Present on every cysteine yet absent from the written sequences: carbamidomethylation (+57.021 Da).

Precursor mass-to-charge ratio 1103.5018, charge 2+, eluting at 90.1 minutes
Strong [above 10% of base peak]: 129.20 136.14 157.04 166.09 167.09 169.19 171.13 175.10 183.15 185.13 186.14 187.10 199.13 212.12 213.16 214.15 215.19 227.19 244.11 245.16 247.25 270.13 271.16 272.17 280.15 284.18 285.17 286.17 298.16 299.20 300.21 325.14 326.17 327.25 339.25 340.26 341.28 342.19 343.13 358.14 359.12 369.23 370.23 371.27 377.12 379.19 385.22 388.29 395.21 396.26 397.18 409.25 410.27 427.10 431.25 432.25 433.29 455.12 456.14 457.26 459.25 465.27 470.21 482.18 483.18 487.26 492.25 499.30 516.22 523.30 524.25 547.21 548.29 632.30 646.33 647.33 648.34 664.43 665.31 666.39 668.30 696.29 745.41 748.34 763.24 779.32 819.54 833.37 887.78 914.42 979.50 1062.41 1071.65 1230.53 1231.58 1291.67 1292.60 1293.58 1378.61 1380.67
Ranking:
1) NVGIDPEIYSGFAFGM(ox)GMER: high, 85%
2) NVGIDPEIYSGFAFGMGM(ox)ER: very low, 5%
The fragments leave the site open.
Modified residues: oxidation on M16
Elemental formula: C97H144N24O31S2
Error: +0.9 ppm
Backbone bonds with an ion: 7 of 19
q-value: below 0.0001
Precursor neutral mass: 2204.989 Da
Peak assignments under the best match: {"136.14": "imm Y", "157.04": "y1-H2O", "175.10": "y1", "186.14": "a2", "214.15": "b2", "271.16": "b3", "482.18": "b5-NH3", "492.25": "y4", "499.30": "b5", "696.29": "y6", "914.42": "y8", "1292.60": "b12", "1293.58": "b12+i"}

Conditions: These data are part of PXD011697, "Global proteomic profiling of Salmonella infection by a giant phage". Sample origin: Salmonella phage SPN3US. Sample conditions: material: cells; medium: M9CA medium with glucose. Cleaved with trypsin. MS used: Orbitrap Fusion Lumos. Fragment tolerance: 0.5 m/z.